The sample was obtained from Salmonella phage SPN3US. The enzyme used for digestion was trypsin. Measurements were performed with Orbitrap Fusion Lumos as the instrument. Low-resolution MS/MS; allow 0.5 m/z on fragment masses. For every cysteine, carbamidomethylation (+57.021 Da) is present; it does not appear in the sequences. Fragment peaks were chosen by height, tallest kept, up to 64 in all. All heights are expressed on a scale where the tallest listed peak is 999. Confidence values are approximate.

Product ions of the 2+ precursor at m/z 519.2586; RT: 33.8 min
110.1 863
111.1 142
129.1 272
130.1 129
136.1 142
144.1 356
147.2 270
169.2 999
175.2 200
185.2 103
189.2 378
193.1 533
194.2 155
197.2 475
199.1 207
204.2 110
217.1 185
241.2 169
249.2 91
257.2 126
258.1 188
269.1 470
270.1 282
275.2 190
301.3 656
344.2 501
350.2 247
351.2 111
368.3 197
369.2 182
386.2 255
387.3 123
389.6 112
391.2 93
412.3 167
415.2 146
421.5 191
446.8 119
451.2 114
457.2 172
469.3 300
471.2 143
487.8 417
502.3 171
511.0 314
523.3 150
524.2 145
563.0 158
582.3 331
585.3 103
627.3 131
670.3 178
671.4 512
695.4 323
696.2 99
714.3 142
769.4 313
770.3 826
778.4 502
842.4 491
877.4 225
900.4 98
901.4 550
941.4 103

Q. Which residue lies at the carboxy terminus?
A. R = arginine.

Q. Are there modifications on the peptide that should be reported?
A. No.

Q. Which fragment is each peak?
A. 175.2 (y1+ +R); 386.2 (y3+ +PN); 523.3 (y4+ +H); 670.3 (y5+ +F); 769.4 (y6+ +V); 900.4 (y7+ +M); 269.1 (b2+ +HM); 368.3 (b3+ +V); 350.2 (b3-H2O+); 241.2 (a2+)

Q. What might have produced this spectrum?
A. HMVFHPNR (0.99)

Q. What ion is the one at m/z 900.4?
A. What appears at m/z 900.4 is y7+, namely the last 7 residues (MVFHPNR), charge 1+.

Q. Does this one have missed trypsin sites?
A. It has none.

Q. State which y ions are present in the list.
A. y1, y3, y4, y5, y6 and y7.